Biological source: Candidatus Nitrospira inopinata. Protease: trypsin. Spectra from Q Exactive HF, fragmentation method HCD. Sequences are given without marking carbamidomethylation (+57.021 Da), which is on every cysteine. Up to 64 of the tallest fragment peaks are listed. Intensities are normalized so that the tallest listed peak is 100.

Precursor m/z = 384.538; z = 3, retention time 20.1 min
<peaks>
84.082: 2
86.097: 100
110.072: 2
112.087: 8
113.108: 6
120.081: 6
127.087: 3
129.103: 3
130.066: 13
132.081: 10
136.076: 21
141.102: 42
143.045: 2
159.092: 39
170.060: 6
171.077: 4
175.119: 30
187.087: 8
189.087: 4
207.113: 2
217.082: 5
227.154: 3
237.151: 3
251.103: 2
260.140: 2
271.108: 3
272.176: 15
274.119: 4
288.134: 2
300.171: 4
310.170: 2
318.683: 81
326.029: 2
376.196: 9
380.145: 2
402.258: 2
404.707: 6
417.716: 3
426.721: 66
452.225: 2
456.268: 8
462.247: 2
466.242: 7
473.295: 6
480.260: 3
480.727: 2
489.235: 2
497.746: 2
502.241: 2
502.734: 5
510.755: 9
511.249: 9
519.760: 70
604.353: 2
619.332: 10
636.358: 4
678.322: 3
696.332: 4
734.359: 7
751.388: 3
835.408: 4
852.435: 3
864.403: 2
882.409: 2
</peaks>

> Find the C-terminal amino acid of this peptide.
R = arginine.

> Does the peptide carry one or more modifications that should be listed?
No, none to report.

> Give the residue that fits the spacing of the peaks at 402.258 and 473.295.
Taking the difference yields 71.037, in agreement with alanine (A), residue mass 71.037.

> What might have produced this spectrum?
  IWTDYAARR: confident, 99%

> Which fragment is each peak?
ion	m/z
imm. L/I	86.097
imm. R-NH3	112.087
imm. Y	136.076
imm. W	159.092
y1	175.119
internal-TD-CO	189.087
internal-TD	217.082
y4++	237.151
internal-WT-CO	260.140
a2	272.176
internal-WT	288.134
b2	300.171
y5-NH3++	310.170
y5++	318.683
y6++	376.196
internal-TDY	380.145
y3	402.258
y7-H2O++	417.716
y7++	426.721
y4-NH3	456.268
internal-YAAR	462.247
y4	473.295
y8-H2O++	510.755
y8-NH3++	511.249
y8++	519.760
y5-NH3	619.332
y5	636.358
y6-NH3	734.359
y6	751.388
y7-NH3	835.408
y7	852.435

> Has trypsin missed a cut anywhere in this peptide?
1 in total, after R8.

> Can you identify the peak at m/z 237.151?
mz=237.151; ion=y4++; description=the last 4 residues (AARR), charge 2+

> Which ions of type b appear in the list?
b2.

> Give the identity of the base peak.
m/z 86.097 is due to imm. L/I, that is, the immonium ion of leucine or isoleucine.